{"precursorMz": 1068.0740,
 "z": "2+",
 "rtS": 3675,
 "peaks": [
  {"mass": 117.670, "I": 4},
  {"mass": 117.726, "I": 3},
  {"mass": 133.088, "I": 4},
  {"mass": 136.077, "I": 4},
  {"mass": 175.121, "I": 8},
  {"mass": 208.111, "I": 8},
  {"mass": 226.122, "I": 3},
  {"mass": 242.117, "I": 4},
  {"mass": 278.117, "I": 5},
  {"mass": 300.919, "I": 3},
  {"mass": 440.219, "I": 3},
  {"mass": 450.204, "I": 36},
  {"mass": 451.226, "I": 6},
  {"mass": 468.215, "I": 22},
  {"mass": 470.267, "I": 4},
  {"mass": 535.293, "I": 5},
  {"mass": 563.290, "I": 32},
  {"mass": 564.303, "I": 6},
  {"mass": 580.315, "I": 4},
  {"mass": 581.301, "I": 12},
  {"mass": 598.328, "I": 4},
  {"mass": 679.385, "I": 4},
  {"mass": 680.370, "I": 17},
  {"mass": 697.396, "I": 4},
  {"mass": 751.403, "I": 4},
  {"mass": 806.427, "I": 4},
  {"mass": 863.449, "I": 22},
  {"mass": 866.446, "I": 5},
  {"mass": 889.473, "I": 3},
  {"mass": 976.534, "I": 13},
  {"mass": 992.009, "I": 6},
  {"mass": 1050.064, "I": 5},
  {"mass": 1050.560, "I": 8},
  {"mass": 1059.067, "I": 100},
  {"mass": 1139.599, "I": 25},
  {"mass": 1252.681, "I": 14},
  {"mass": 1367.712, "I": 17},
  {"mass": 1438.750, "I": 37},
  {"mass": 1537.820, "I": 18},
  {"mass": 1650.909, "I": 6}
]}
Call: QPTGTLVADIYLGNQIFER
Confidence in the match: high
Mods: none
Theoretical neutral mass: 2134.1059 Da
Error: +12.9 ppm
Matched intensity: 72%
Bonds covered: 11 of 18
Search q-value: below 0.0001
Protein: NAD kinase (nadK, A0A9Q3SW07)
Residues: 127-145
Organism: Leuconostoc gasicomitatum
Observed mass: 2134.133 Da
Order not shown by the fragments: Q1-P2, T3-T5, N14-E18
Explained peaks: 136.077 (imm Y) | 175.121 (y1) | 208.111 (b2-H2O) | 226.122 (b2) | 468.215 (b5-NH3) | 470.267 (int(PTGTL)) | 580.315 (b6-H2O) | 581.301 (b6-NH3) | 598.328 (b6) | 679.385 (b7-H2O) | 680.370 (b7-NH3) | 697.396 (b7) | 751.403 (b8-NH3) | 806.427 (y6) | 863.449 (y7) | 976.534 (y8) | 1059.067 (precursor-H2O++) | 1139.599 (y9) | 1252.681 (y10) | 1367.712 (y11) | 1438.750 (y12) | 1537.820 (y13) | 1650.909 (y14)

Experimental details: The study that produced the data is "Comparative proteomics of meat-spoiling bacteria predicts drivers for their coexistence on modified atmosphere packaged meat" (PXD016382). Experimental condition: material: bacterial cells; medium: meat simulation medium; time: exponential growth phase. Proteins were proteolysed with trypsin. For these measurements the instrument was Q Exactive HF-X and fragmentation was done by HCD.